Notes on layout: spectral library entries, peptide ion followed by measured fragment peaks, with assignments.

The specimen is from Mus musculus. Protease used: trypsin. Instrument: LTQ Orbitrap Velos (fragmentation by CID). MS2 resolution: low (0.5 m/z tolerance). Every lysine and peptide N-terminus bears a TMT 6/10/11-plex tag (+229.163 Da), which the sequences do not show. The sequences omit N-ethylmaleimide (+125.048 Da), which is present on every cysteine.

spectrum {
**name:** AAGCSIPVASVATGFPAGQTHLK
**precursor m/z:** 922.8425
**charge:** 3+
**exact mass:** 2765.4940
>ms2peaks
337.21|10
376.22|16 [y1]
489.24|12 [y2]
524.23|8
527.45|9 [b8^2+]
541.00|31 [y8^2+]
563.05|13
595.36|6
597.63|14
614.65|10
626.44|12 [y3]
643.22|7
647.01|36 [b11-18^2+]
682.43|7 [b12-18^2+]
691.72|16 [b12^2+]
693.49|9 [y11^2+]
727.41|8 [y4]
729.41|9
742.08|10 [b13^2+]
744.26|7 [b5]
761.59|26 [b14-18^2+]
830.50|21
831.46|9
839.49|10
857.44|81 [y15^2+ or b6]
858.40|41
859.50|8
913.96|9
955.81|13 [y17^2+]
1015.35|22
1016.40|9
1032.58|9
1053.60|12 [b8]
1054.50|10
1080.56|100 [y8]
1081.53|66 [y8 M+1]
1082.54|10
1124.49|7 [b9]
1125.65|9
1193.59|11 [b10-18]
1194.59|9 [b10-18 M+1]
1196.68|12
1211.64|7 [b10]
1227.66|13 [y9]
1228.68|7 [y9 M+1]
1250.56|11
1284.64|16 [y10]
1285.72|12 [y10 M+1]
1310.66|6 [b11]
1321.58|8
1356.48|8
1381.71|7 [b12]
1382.79|6 [b12 M+1]
1385.68|11 [y11]
1386.69|11 [y11 M+1]
1456.68|9 [y12]
1457.77|12
1469.62|8
1484.66|11
1686.80|15 [b15]
1687.75|24
1688.71|12
1689.74|11
1690.77|9
}
Est. probability: 0.99

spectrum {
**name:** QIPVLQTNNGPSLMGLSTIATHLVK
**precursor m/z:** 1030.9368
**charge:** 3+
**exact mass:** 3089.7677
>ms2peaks
358.20|16 [b1]
376.27|18 [y1]
471.32|39 [b2]
472.30|14 [b2 M+1]
475.40|18 [y2]
588.49|15 [y3]
647.92|13
667.46|29 [b4]
722.20|13
725.46|34 [y4]
726.46|13 [y4 M+1]
731.10|13 [b12-18^2+]
779.22|22
780.51|22 [b5]
781.56|13 [b5 M+1]
787.61|15 [b13-18^2+]
826.52|32 [y5]
897.54|50 [y6]
898.59|30 [y6 M+1]
899.51|18
908.64|36 [b6]
909.64|23 [b6 M+1]
927.79|23 [y16^2+]
981.72|14
983.74|13
984.69|21 [y17^2+]
992.68|13
1009.43|16
1010.62|34 [y7]
1013.55|15
1078.04|13
1089.10|17
1092.35|20 [y19^2+]
1099.64|13
1111.67|17 [y8]
1112.79|17
1123.63|19 [b8]
1124.72|13 [b8 M+1]
1135.86|19
1156.50|13
1198.73|36 [y9]
1199.62|21 [y9 M+1]
1213.24|14
1237.68|27 [b9]
1238.64|24 [b9 M+1]
1252.38|27 [b22^2+]
1294.62|15 [b10]
1295.68|14 [b10 M+1]
1300.03|13
1302.79|14
1308.93|28 [b23^2+]
1309.79|15
1311.07|100 [y23^2+]
1311.80|29 [y10]
1312.75|13 [y10 M+1]
1358.51|55 [b24^2+]
1359.21|22
1360.08|13
1363.32|30
1367.88|21
1368.80|36 [y11]
1369.72|23 [y11 M+1]
1499.84|21 [y12]
1500.81|16 [y12 M+1]
}
Est. probability: 0.99

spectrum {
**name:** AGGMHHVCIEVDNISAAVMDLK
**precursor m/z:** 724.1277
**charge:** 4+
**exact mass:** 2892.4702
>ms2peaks
230.20|1
376.30|20 [y1]
377.31|3 [y1 M+1]
489.38|11 [y2]
490.38|3 [y2 M+1]
573.45|3
586.49|2 [y3-18]
595.37|4
596.23|1
601.71|3
604.41|18 [y3]
605.39|5 [y3 M+1]
611.20|16 [b14^3+]
612.14|1
627.96|1
628.70|1
634.23|11
635.13|1
640.26|5
652.13|1
657.95|53
659.34|1
663.98|11 [b16^3+]
678.06|2
679.00|1
681.56|2
687.64|100 [b17^3+]
688.97|3
706.36|2
711.18|4
715.39|1
717.42|2 [y4-18]
735.43|22 [y4]
736.44|7 [y4 M+1]
737.46|2
745.04|2
764.37|32 [b19^3+]
802.78|84 [b12^2+ or b20^3+]
816.47|1
831.07|8
834.45|5 [y5]
835.42|2 [y5 M+1]
840.52|98
845.98|2
859.54|9 [b13^2+]
860.47|1
905.52|2 [y6]
906.47|1 [y6 M+1]
914.63|1
916.10|11 [b14^2+]
917.11|3
950.60|1
959.64|2
995.24|4 [b16^2+]
1030.38|9 [b17^2+]
1031.04|17
1032.16|2
1079.91|2 [b18^2+]
1080.63|5
1203.33|3 [b20^2+]
1204.06|1
}
Est. probability: 0.99